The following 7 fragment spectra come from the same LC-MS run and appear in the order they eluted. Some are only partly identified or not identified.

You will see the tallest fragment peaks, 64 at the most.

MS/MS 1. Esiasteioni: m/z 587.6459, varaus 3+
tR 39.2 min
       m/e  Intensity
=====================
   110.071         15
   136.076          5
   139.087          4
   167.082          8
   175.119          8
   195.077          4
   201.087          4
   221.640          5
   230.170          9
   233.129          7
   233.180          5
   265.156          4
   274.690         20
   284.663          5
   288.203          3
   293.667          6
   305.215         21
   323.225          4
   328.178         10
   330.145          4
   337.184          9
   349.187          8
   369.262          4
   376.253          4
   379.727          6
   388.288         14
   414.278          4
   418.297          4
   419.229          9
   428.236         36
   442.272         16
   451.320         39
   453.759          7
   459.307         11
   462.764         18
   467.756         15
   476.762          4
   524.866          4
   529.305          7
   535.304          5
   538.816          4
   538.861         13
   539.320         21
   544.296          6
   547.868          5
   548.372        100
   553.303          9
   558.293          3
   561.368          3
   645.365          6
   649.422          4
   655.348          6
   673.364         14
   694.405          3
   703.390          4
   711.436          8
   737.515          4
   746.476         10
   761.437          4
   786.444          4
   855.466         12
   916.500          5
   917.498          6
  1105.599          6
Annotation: 110.071: immonium H, 136.076: immonium Y, 221.640: b1++, 265.156: b2++, 274.690: y2++, 284.663: b3-H2O++, 293.667: b3++, 305.215: intact tag, 328.178: b4-H2O++, 337.184: b4++, 414.278: a1, 428.236: b6-H3PO4++, 442.272: b1, 451.320: y1, 476.762: b7-H3PO4++, 529.305: b2, 539.320: y7-H3PO4++, 548.372: y2, 558.293: b8-H3PO4++, 645.365: a4, 655.348: b4-H2O, 673.364: b4, 694.405: y3-NH3, 711.436: y3, 786.444: b5, 855.466: b6-H3PO4
Proposed peptides:
1. (tmtpro)-HSGSIS(ph)PYPK(tmtpro) - 99%
Modifications: a TMTpro tag on the N-terminus, phosphorylation on S6 and a TMTpro tag on K10 | Precursor error: +0.2 ppm

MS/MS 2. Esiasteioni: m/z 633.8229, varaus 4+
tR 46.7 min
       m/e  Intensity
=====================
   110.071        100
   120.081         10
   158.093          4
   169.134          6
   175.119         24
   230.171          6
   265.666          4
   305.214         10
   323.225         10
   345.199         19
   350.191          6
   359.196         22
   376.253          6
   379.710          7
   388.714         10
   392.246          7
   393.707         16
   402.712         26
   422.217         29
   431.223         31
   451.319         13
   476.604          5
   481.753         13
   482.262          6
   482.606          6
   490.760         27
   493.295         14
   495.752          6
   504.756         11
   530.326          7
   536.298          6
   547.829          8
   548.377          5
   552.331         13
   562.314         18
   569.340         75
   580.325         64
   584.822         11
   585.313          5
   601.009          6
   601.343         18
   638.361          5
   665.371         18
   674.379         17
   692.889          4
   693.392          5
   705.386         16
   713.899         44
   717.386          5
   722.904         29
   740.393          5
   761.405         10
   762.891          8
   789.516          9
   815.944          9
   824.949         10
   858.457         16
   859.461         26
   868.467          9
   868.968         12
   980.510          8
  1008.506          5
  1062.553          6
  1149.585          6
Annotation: 110.071: immonium H, 120.081: immonium F, 158.093: y1-NH3, 175.119: y1, 305.214: intact tag, 350.191: b4-H2O++, 359.196: b4++, 392.246: b1, 393.707: b5-H2O++, 402.712: b5++, 422.217: b6-H2O++, 431.223: b6++, 493.295: b2, 495.752: b7-H2O++, 504.756: b7++, 552.331: a3, 562.314: b3-H2O, 569.340: y5, 580.325: b3, 638.361: y6-H3PO4, 665.371: y13-H3PO4++, 713.899: y14-H3PO4++, 717.386: b4, 762.891: y14++, 815.944: y16-H3PO4++, 859.461: y17-H3PO4++, 980.510: a7, 1008.506: b7
Proposed peptides:
1. (tmtpro)-STSHSGFPPVANGPRS(ph)PPSLR - 98%
Modifications: a TMTpro tag on the N-terminus and phosphorylation on S16 | Precursor error: +0.7 ppm

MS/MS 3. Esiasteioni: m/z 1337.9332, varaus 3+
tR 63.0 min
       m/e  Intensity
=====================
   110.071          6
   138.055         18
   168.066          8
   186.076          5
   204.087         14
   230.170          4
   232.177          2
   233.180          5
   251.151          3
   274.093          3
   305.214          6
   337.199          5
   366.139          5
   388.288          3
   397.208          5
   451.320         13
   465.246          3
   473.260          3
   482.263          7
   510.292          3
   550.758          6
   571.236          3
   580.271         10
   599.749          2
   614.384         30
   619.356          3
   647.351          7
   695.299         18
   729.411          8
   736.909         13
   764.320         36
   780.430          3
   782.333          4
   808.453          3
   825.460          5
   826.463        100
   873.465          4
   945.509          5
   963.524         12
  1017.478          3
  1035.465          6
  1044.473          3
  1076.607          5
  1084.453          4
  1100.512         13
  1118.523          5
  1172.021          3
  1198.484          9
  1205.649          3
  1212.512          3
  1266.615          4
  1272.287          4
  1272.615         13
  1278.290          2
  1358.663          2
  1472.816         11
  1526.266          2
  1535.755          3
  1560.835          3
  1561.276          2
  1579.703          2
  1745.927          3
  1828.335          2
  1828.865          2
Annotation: 110.071: immonium H, 251.151: int. LH, 305.214: intact tag, 397.208: int. PGLE, 451.320: y1, 465.246: b1, 473.260: y5-H2O++, 482.263: y5++, 510.292: int. PGLEL, 571.236: int. PSAEAD, 580.271: b2, 599.749: b7-H3PO4++, 614.384: y2, 647.351: int. PGLELH, 695.299: b3, 729.411: y3, 736.909: y10++, 764.320: b4-H3PO4, 780.430: y11++, 808.453: y4-H2O, 826.463: y4, 873.465: y12++, 945.509: y5-H2O, 963.524: y5, 1017.478: b6-H3PO4, 1076.607: y6, 1084.453: b17-H3PO4++, 1198.484: b7-H3PO4, 1205.649: y7, 1472.816: y10, 1526.266: y25-H3PO4++, 1745.927: y12
Proposed peptides:
1. (tmtpro)-C(cam)DDS(ph)PRT(ph)PSNTPSAEADWSPGLELHPDYK(tmtpro) with an M+1 precursor - 40%
2. (tmtpro)-C(cam)DDS(ph)PRTPSNT(ph)PSAEADWSPGLELHPDYK(tmtpro) with an M+1 precursor - 20%
3. (tmtpro)-C(cam)DDS(ph)PRTPS(ph)NTPSAEADWSPGLELHPDYK(tmtpro) with an M+1 precursor - 15%
4. (tmtpro)-C(cam)DDS(ph)PRTPSNTPS(ph)AEADWSPGLELHPDYK(tmtpro) with an M+1 precursor - 10%
The fragments leave the site open.

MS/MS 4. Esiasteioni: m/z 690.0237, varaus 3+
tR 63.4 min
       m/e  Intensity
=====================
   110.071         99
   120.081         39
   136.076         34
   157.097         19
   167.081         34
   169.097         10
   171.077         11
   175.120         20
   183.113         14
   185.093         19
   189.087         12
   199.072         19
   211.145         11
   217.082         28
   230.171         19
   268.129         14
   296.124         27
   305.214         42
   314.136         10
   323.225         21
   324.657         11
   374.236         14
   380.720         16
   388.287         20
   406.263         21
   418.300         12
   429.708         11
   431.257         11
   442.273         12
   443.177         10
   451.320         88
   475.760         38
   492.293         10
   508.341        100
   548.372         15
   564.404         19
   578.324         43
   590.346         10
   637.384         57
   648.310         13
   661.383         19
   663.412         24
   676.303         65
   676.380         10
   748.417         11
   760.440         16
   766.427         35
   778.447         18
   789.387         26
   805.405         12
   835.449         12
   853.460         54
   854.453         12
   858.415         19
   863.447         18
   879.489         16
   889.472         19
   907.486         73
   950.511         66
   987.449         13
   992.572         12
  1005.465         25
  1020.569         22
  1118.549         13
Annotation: 120.081: immonium F, 157.097: int. PS-CO, 167.081: int. PS-H2O, 185.093: int. PS, 189.087: int. SE-CO, 199.072: int. SE-H2O, 211.145: int. LP, 217.082: int. SE, 296.124: int. PSE-H2O, 305.214: intact tag, 314.136: int. PSE, 431.257: b2-H3PO4, 443.177: int. PSEE, 451.320: y1, 475.760: y6++, 508.341: y2, 578.324: b3-H3PO4, 637.384: y3, 648.310: a3, 676.303: b3, 748.417: y4-H2O, 766.427: y4, 778.447: b5-H3PO4, 789.387: b4, 835.449: y5-H2O, 853.460: y5, 858.415: b5-H2O, 907.486: b6-H3PO4, 950.511: y6, 987.449: b6-H2O, 1005.465: b6, 1020.569: b7-H3PO4, 1118.549: b7
Proposed peptides:
1. (tmtpro)-S(ph)GFISELPSEEGK(tmtpro) - 99%
Modifications: a TMTpro tag on the N-terminus, phosphorylation on S1 and a TMTpro tag on K13 | Precursor error: +3.4 ppm

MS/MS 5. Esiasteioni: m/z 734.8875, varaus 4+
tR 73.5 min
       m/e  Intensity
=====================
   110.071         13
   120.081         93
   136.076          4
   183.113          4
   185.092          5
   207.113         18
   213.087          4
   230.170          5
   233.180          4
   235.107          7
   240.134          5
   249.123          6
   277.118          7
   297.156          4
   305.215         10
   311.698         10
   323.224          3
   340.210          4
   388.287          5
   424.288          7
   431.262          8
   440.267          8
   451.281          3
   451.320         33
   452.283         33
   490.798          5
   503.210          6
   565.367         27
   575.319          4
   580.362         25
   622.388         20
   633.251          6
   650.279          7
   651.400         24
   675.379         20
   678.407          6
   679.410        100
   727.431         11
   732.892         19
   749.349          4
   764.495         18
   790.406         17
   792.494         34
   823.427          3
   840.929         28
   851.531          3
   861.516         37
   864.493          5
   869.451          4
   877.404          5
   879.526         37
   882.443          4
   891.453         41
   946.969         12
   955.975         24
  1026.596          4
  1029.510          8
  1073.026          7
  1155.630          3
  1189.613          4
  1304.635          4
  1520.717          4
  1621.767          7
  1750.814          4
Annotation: 110.071: immonium H, 120.081: immonium F, 207.113: int. SF-CO, 235.107: int. SF, 249.123: int. FE-CO, 277.118: int. FE, 305.215: intact tag, 424.288: a1, 451.320: y1, 452.283: b1, 565.367: b2, 575.319: y6++, 580.362: y2, 622.388: b3, 675.379: y8++, 679.410: b4, 727.431: y3, 732.892: y9++, 764.495: a5, 790.406: y10++, 792.494: b5, 840.929: y11++, 851.531: a6, 861.516: b6-H2O, 864.493: y4, 879.526: b6, 882.443: y12-H2O++, 891.453: y12++, 946.969: y13-H2O++, 955.975: y13++, 1026.596: b7, 1029.510: y14++, 1073.026: y15++, 1155.630: b8
Proposed peptides:
1. (tmtpro)-FIGGLSFETTDDSLREHFEK(tmtpro) - 99%
Modifications: a TMTpro tag on the N-terminus and a TMTpro tag on K20 | Precursor error: -0.1 ppm

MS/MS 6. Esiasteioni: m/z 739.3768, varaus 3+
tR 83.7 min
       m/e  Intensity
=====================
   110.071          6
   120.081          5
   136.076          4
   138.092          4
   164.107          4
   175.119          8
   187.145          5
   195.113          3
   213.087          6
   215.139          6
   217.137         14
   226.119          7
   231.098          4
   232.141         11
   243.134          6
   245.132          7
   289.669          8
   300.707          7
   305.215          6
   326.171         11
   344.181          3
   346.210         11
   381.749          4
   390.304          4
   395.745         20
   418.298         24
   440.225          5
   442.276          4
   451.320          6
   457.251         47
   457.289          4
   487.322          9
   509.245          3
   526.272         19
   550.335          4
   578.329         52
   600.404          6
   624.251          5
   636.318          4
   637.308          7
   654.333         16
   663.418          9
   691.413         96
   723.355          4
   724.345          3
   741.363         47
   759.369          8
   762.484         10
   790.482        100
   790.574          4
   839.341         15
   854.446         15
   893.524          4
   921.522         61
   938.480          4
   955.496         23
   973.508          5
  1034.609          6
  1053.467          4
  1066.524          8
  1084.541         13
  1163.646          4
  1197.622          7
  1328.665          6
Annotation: 175.119: y1, 187.145: int. TL-CO, 213.087: int. ET-H2O, 215.139: int. TL, 217.137: int. ML-CO, 226.119: int. PQ, 231.098: int. ET, 232.141: y2, 243.134: int. LE, 245.132: int. ML, 305.215: intact tag, 326.171: int. LET-H2O, 344.181: int. LET, 390.304: a1, 418.298: b1, 440.225: y4-NH3, 457.251: y4, 526.272: y5-H3PO4, 550.335: a2, 578.329: b2, 624.251: y5, 654.333: y6-H3PO4, 663.418: a3, 691.413: b3, 741.363: y7-H3PO4, 762.484: a4, 790.482: b4, 839.341: y7, 854.446: y8-H3PO4, 893.524: a5, 921.522: b5, 955.496: y9-H3PO4, 1034.609: b6, 1053.467: y9, 1084.541: y10-H3PO4, 1163.646: b7, 1197.622: y11-H3PO4, 1328.665: y12-H3PO4
Proposed peptides:
1. (tmtpro)-IC(cam)LVMLETLSQS(ph)PQGR - 99%
Modifications: a TMTpro tag on the N-terminus, carbamidomethylation on C2 and phosphorylation on S12 | Precursor error: +0.9 ppm

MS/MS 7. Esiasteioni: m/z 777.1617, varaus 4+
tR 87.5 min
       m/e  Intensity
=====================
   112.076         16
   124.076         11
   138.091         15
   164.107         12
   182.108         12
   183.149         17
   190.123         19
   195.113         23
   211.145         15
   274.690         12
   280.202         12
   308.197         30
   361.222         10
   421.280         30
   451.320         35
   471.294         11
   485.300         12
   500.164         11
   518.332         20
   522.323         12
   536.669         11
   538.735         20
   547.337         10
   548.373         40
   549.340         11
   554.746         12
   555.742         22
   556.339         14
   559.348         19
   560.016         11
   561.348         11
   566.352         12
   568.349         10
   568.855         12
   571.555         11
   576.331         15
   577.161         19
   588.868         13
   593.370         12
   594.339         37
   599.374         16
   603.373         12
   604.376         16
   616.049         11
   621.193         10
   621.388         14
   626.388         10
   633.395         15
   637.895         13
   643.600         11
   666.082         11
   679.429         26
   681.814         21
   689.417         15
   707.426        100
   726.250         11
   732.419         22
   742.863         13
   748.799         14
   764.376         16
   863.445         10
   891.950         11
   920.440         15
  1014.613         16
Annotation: 274.690: y2++, 308.197: int. LPP, 421.280: int. LPPL, 451.320: y1, 500.164: int. PGDDD, 518.332: int. PPLPL, 538.735: y6++, 548.373: y2, 566.352: a3, 576.331: b3-H2O, 594.339: b3, 679.429: a4, 681.814: y10-H3PO4++, 689.417: b4-H2O, 707.426: b4, 732.419: y4-H3PO4, 891.950: y14-H3PO4++, 1014.613: b7
Proposed peptides:
1. (tmtpro)-TSTLPPLPLPPLLPGDDDMDS(ph)PK(tmtpro) with an M+1 precursor - 90%
Modifications: a TMTpro tag on the N-terminus, phosphorylation on S21 and a TMTpro tag on K23

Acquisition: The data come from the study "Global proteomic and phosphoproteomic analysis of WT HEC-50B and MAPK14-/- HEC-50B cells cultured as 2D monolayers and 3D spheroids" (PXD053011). Taxonomy: Homo sapiens. Recorded for this sample: strain: HEC-50B; material: cells; time: 12 days culture; extract: phosphopeptides (Fe-NTA enrichment); mixed conditions: wild type and MAPK14 knockout, 2D monolayer and 3D spheroid; fraction: 2. The protein sample was treated with trypsin for digestion. Note that the data were acquired on Orbitrap Exploris 480 with HCD fragmentation.